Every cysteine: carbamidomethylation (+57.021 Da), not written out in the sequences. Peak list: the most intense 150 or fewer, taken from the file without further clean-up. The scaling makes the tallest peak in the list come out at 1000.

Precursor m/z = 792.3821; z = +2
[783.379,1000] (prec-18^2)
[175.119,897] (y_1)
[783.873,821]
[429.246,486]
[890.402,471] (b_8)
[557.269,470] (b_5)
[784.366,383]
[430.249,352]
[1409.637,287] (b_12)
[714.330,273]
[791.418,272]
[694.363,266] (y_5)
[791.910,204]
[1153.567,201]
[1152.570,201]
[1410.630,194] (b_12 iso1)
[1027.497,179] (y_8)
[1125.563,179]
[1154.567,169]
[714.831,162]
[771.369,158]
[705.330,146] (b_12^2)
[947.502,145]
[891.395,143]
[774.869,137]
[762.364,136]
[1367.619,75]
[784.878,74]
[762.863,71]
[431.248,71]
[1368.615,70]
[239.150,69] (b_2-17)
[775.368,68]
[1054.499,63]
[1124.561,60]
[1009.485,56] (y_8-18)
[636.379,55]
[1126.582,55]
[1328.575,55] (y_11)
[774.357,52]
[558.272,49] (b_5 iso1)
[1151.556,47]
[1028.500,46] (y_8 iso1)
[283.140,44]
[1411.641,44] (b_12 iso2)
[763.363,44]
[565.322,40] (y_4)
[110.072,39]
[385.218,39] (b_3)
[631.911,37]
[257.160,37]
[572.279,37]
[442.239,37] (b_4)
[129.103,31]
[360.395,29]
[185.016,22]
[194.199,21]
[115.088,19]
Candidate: VREGDAFDEAYRR
Match confidence: very high
Not ruled out: none close
Modified residues: none
Molecular formula: C67H102N22O23
Theoretical neutral mass: 1582.7488 Da
Error: +0.5 ppm
Intensity explained: 44%
Bond coverage: 7 of 12
Protein's organism: Helicobacter pylori

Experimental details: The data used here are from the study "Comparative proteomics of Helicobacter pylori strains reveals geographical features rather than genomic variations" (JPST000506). Conditions of this sample: organism: Helicobacter pylori. Cleaved with trypsin.